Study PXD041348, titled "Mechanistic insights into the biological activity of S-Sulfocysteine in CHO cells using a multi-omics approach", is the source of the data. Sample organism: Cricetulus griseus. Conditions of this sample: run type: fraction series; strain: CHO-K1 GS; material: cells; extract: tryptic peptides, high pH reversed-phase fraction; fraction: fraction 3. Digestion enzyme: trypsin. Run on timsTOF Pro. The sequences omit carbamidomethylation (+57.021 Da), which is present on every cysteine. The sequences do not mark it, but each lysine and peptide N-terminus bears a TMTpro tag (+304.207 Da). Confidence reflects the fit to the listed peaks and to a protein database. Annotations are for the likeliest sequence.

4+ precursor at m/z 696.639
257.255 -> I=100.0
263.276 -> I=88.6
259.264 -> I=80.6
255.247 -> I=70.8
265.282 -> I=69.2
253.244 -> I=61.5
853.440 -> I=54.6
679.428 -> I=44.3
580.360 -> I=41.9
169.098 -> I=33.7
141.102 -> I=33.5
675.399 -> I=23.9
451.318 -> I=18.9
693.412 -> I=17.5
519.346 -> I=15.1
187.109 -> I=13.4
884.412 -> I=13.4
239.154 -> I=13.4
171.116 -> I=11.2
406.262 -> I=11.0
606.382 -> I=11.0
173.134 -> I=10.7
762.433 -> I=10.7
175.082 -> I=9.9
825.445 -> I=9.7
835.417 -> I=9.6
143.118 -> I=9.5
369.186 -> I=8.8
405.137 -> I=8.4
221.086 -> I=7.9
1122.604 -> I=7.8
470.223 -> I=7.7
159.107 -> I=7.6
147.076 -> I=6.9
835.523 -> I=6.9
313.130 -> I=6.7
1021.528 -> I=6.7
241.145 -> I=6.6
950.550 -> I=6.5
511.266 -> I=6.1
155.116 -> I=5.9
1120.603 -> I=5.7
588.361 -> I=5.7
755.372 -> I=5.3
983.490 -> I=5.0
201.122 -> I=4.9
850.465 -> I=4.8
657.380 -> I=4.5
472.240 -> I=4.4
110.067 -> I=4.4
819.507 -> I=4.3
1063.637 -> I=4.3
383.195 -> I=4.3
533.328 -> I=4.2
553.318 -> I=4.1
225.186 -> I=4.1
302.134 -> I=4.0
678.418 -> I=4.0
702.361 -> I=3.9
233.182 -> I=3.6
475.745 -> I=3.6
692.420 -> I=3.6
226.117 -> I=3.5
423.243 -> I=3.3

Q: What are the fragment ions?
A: 451.32 y1 +K, 580.36 y2 +E, 679.43 y3 +V, 835.52 y5 +GV, 950.55 y6 +D, 1063.64 y7 +L, 406.26 b1 +T, 519.35 b2 +L, 606.38 b3 +S, 693.41 b4 +S, 853.44 b5 +C, 1021.53 b7 +PA, 1120.60 b8 +V, 588.36 b3-H2O, 675.40 b4-H2O, 835.42 b5-H2O, 825.45 a5, 302.13 int(VDS), 383.20 int(PAVD), 470.22 int(PAVDS)

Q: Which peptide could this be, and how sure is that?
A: TLSSCPAVDSVVSLLDGVVEK
Confidence: 99%

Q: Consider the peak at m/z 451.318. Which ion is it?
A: At m/z 451.318 the ion is y1, which denotes the last residue (K), charge 1+.

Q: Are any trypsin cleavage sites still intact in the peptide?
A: No.